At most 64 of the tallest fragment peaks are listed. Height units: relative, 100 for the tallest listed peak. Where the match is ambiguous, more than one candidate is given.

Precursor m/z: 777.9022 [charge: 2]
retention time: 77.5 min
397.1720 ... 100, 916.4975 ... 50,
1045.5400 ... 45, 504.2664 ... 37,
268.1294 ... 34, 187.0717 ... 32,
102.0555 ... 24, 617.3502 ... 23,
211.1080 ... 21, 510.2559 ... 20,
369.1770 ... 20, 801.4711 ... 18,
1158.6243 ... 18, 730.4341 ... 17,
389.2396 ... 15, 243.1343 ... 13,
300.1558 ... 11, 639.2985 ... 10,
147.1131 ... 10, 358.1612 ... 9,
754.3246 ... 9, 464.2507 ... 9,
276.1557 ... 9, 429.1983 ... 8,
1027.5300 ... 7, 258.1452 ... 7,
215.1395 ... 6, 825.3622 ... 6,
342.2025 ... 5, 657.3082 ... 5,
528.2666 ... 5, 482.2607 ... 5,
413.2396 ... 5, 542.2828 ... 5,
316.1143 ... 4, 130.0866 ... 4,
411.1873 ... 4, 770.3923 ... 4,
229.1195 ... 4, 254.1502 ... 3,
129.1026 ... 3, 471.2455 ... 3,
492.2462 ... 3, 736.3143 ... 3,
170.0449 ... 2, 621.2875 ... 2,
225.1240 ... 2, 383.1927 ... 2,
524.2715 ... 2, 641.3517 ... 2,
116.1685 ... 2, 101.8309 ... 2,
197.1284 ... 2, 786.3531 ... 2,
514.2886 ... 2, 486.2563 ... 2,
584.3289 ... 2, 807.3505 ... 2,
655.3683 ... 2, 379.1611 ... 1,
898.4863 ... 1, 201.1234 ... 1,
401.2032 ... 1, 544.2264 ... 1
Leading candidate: LN(-nh3)GELEDALIDLEK (more likely than not, 75%)
Precursor neutral mass: 1553.790 Da
Fragment matches:
397.1720 ... 100 b4, 916.4975 ... 50 y8,
1045.5400 ... 45 y9, 504.2664 ... 37 y4,
268.1294 ... 34 b3, 187.0717 ... 32 internal-GE,
102.0555 ... 24 imm. E, 617.3502 ... 23 y5,
211.1080 ... 21 b2, 510.2559 ... 20 b5,
369.1770 ... 20 a4, 801.4711 ... 18 y7,
1158.6243 ... 18 y10, 730.4341 ... 17 y6,
389.2396 ... 15 y3, 243.1343 ... 13 internal-EL,
300.1558 ... 11 internal-GEL, 639.2985 ... 10 b6,
147.1131 ... 10 y1, 358.1612 ... 9 internal-LED,
754.3246 ... 9 b7, 464.2507 ... 9 n/a,
276.1557 ... 9 y2, 429.1983 ... 8 internal-GELE,
1027.5300 ... 7 y9-18, 258.1452 ... 7 y2-18,
215.1395 ... 6 internal-EL-28, 825.3622 ... 6 b8,
342.2025 ... 5 internal-LID, 657.3082 ... 5 n/a,
528.2666 ... 5 n/a, 482.2607 ... 5 a5,
413.2396 ... 5 internal-DALI, 542.2828 ... 5 n/a,
316.1143 ... 4 internal-EDA, 130.0866 ... 4 y1-17,
411.1873 ... 4 n/a, 770.3923 ... 4 n/a,
229.1195 ... 4 internal-ID, 254.1502 ... 3 n/a,
129.1026 ... 3 y1-18, 471.2455 ... 3 internal-IDLE,
492.2462 ... 3 b5-18, 736.3143 ... 3 b7-18,
170.0449 ... 2 n/a, 621.2875 ... 2 b6-18,
225.1240 ... 2 internal-EL-18, 383.1927 ... 2 n/a,
524.2715 ... 2 n/a, 641.3517 ... 2 n/a,
116.1685 ... 2 n/a, 101.8309 ... 2 n/a,
197.1284 ... 2 n/a, 786.3531 ... 2 n/a,
514.2886 ... 2 n/a, 486.2563 ... 2 y4-18,
584.3289 ... 2 n/a, 807.3505 ... 2 b8-18,
655.3683 ... 2 n/a, 379.1611 ... 1 b4-18,
898.4863 ... 1 y8-18, 201.1234 ... 1 internal-ID-28,
401.2032 ... 1 n/a, 544.2264 ... 1 n/a

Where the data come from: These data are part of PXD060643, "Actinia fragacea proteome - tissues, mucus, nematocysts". The sample material stems from Actinia fragacea. Sample conditions: extract: SDT buffer protein extract, trypsin digest. Cleavage enzyme: trypsin. The instrument was Q Exactive HF, and the fragmentation method was HCD.